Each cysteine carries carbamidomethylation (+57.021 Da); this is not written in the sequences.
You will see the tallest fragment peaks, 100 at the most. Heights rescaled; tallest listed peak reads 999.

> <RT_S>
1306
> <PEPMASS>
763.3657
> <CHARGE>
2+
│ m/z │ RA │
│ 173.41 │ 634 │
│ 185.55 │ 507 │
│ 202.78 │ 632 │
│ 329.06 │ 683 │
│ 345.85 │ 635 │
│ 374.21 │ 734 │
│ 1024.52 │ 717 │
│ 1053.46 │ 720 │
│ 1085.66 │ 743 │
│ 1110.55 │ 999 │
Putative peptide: ASQESTSYQAVAQR - about even, 60%; alternatively something unlisted - about even, 40%
Observed mass: 1524.717 Da
Peaks accounted for: {"374.21": "y3", "1110.55": "y10", "1053.46": "b10"}

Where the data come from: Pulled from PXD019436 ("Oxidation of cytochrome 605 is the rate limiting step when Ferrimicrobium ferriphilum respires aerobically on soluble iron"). The origin of the sample is Ferrimicrobium acidiphilum DSM 19497. Enzymatic digestion was performed using trypsin. Instrument: Orbitrap Fusion, HCD.